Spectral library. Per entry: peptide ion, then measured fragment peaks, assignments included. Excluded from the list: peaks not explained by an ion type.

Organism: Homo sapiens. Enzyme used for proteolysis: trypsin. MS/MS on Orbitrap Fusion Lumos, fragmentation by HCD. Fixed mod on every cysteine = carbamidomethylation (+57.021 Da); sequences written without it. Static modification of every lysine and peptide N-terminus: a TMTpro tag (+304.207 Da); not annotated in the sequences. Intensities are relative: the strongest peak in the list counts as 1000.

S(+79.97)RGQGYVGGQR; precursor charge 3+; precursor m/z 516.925
(136.08 15) "immonium Y" / (175.12 26) "y1" / (265.67 11) "b2-H3PO4^2" / (417.22 28) "y4" / (468.25 11) "b6-H3PO4^2"
(484.26 1000) "prec-H3PO4^3" / (546.30 17) "b8-H3PO4^2" / (574.81 26) "b9-H3PO4^2" / (638.84 16) "b10-H3PO4^2" / (662.33 12) "y6-NH3"
(736.37 23) "y7" / (921.45 14) "y9"
ID confidence: 99%

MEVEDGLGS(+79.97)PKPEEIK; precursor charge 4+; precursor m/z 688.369
(199.11 169) "internal PE-CO" / (227.10 283) "internal PE" / (245.08 80) "internal ED" / (305.21 234) "tag ion" / (356.14 254) "internal PEE"
(436.25 176) "b1" / (451.27 101) "y5-H2O^2" / (451.32 845) "y1" / (460.27 708) "y5^2" / (530.36 196) "internal PK"
(564.40 360) "y2" / (565.30 627) "b2" / (664.37 635) "b3" / (676.43 126) "y6^2" / (693.45 405) "y3"
(724.95 455) "y7^2" / (787.97 608) "y9-H3PO4^2" / (793.41 267) "b4" / (822.49 175) "y4" / (867.47 348) "b11-H3PO4^2"
(873.02 82) "y11-H3PO4^2" / (908.43 326) "b5" / (916.46 144) "b11^2" / (919.54 848) "y5" / (930.54 93) "y12-H3PO4^2"
(965.45 1000) "b6" / (1050.54 111) "a7" / (1078.54 285) "b7" / (1135.56 96) "b8" / (1204.58 205) "b9-H3PO4"
ID confidence: 99%

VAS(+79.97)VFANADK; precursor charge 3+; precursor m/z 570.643
(120.08 643) "immonium F" / (158.09 76) "internal AN-CO" / (186.09 124) "internal AN" / (257.12 51) "internal ANA" / (305.21 78) "tag ion"
(404.28 103) "b1" / (451.32 505) "y1" / (475.32 91) "b2" / (544.34 252) "b3-H3PO4" / (566.35 550) "y2"
(637.38 194) "y3" / (643.41 1000) "b4-H3PO4" / (734.40 115) "y4-NH3" / (751.43 210) "y4" / (790.48 380) "b5-H3PO4"
(822.46 66) "y5" / (861.51 132) "b6-H3PO4" / (888.46 44) "b5"
ID confidence: 99%